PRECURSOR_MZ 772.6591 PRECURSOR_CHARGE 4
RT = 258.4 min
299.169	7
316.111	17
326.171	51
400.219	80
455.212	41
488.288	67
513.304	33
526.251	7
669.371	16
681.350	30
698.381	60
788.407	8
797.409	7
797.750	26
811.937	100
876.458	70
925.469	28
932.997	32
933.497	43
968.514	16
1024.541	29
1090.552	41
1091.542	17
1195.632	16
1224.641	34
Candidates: {"LTNAIGQPLDEALEGEVLSIVHHYPMIK": "99%"}
Modifications: none | Molecular formula: C139H223N35O42S | Precursor error: -1.2 ppm | Explained intensity: 95% | Backbone bonds with an ion: 14 of 27 | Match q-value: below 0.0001 | From protein: Mannosyltransferase (PP_1780, Q88LZ6) | Taxon: Pseudomonas putida | Residues whose order the peaks leave open: L1-A4, G6-Q7, P8-L9, D10-E11, G15-V17, S19-I20, H23-Y24, P25-K28
Peak annotations:
299.169	7 internal NAI
316.111	17 internal DEA
326.171	51 internal PLD
400.219	80 b4
455.212	41 internal PLDE
488.288	67 y4
513.304	33 b5
526.251	7 internal PLDEA
669.371	16 y11²⁺
681.350	30 b7-NH3
698.381	60 b7
788.407	8 y6
797.409	7 y21³⁺
797.750	26 ?
811.937	100 y14²⁺
876.458	70 y15²⁺
925.469	28 y7
932.997	32 y16²⁺
933.497	43 y16²⁺+i
968.514	16 y17²⁺
1024.541	29 y8
1090.552	41 y19²⁺
1091.542	17 ?
1195.632	16 y21²⁺
1224.641	34 y10

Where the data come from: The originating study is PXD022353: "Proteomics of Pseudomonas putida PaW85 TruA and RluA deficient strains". Sample source (organism): Pseudomonas putida KT2440. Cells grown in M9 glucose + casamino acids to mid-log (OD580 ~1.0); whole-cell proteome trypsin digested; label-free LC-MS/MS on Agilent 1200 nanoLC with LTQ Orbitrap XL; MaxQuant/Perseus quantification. Sample conditions: strain: PaW85 (KT2440 isogenic); material: whole cells; genotype: wild type; medium: M9 glucose + casamino acids; time: mid-log phase. Proteolysis was carried out with trypsin. Instrument: LTQ Orbitrap XL.